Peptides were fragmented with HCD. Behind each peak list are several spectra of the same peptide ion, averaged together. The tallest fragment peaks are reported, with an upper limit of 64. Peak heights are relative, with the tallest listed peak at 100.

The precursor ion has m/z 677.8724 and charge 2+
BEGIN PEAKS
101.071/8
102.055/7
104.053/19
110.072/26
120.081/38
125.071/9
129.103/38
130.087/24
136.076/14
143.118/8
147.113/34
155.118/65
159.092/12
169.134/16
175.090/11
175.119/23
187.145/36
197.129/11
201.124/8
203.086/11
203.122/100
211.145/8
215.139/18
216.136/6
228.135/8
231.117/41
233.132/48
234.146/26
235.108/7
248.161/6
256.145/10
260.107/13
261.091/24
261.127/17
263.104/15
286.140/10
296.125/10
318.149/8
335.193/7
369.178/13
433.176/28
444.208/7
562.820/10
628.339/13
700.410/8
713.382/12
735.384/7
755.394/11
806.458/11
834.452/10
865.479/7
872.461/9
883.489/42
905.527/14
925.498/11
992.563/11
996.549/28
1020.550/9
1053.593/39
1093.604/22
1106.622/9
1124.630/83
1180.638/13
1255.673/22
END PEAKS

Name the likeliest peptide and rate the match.
- VMAGLGIAVVSTSK with a sodium ion in place of a proton (+21.982 Da); the site is not settled (confidence 0.99)

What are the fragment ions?
imm(M) at 104.053, a2 at 203.122, int. GLG at 228.135, b2 at 231.117, int. MAG at 260.107, y4 at 444.208, y12++ at 562.820, y13++ at 628.339, y9-H2O at 865.479, y9 at 883.489, y11 at 1053.593, y12-H2O at 1106.622, y12 at 1124.630, y13 at 1255.673

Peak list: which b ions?
b2.